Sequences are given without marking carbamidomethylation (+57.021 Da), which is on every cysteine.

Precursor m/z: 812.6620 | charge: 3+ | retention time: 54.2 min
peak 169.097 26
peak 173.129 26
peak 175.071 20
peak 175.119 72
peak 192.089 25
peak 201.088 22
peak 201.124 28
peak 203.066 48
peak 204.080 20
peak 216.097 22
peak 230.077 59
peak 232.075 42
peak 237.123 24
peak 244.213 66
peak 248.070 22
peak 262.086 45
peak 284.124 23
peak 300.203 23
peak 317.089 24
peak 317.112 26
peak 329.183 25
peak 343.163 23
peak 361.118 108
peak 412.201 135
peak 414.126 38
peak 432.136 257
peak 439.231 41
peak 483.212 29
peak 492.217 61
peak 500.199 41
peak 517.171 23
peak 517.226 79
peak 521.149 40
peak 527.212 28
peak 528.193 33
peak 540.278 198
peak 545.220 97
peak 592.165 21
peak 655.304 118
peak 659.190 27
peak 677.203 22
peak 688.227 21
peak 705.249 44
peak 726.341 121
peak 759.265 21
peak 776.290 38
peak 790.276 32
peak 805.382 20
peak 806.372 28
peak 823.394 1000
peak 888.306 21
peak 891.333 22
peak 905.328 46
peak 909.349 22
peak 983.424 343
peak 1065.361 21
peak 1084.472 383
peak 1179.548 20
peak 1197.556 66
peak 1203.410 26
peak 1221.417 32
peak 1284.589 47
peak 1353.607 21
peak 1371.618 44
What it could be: {"SDNDICAECSSLTCPADTTYR": "99%"}
PTMs: only the fixed ones | Elemental formula: C95H150N28O41S3 | Calculated mass: 2434.9675 Da | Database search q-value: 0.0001 | Residues whose order the peaks leave open: S1-D2, T19-Y20
Marked peaks: 175.12 -> y1+ +R; 439.23 -> y3+ +TY; 540.28 -> y4+ +T; 655.30 -> y5+ +D; 726.34 -> y6+ +A; 823.39 -> y7+ +P; 412.20 -> y7++; 983.42 -> y8+ +C; 492.22 -> y8++; 1084.47 -> y9+ +T; 1197.56 -> y10+ +L; 1284.59 -> y11+ +S; 1371.62 -> y12+ +S; 203.07 -> b2+ +SD; 317.11 -> b3+ +N; 432.14 -> b4+ +D; 545.22 -> b5+ +I; 705.25 -> b6+ +C; 776.29 -> b7+ +A; 905.33 -> b8+ +E; 1065.36 -> b9+ +C; 805.38 -> y7-H2O+; 806.37 -> y7-NH3+; 483.21 -> y8-H2O++; 1179.55 -> y10-H2O+; 1353.61 -> y12-H2O+; 414.13 -> b4-H2O+; 527.21 -> b5-H2O+; 528.19 -> b5-NH3+; 688.23 -> b6-NH3+; 759.27 -> b7-NH3+; 888.31 -> b8-NH3+; 1221.42 -> b11-H2O+; 175.07 -> a2+; 517.23 -> a5+; 169.10 -> internal PA; 173.13 -> internal SL-CO; 201.09 -> internal AE; 201.12 -> internal SL; 204.08 -> internal CA-CO; 230.08 -> internal DN; 232.08 -> internal CA; 248.07 -> internal CS; 262.09 -> internal TC; 284.12 -> internal PAD; 343.16 -> internal NDI; 361.12 -> internal CAE; 521.15 -> internal CAEC

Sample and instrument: The biological source of the sample is Entamoeba histolytica HM-1:IMSS. Recorded for this sample: strain: HM-1:IMSS; material: trophozoites; genotype: empty vector (pEhEx-HA mock); treatment: DSP crosslinking; medium: BIS medium; extract: anti-HA co-immunoprecipitation eluate. The peptides result from digestion with trypsin. The instrument in this experiment was Orbitrap Fusion Lumos.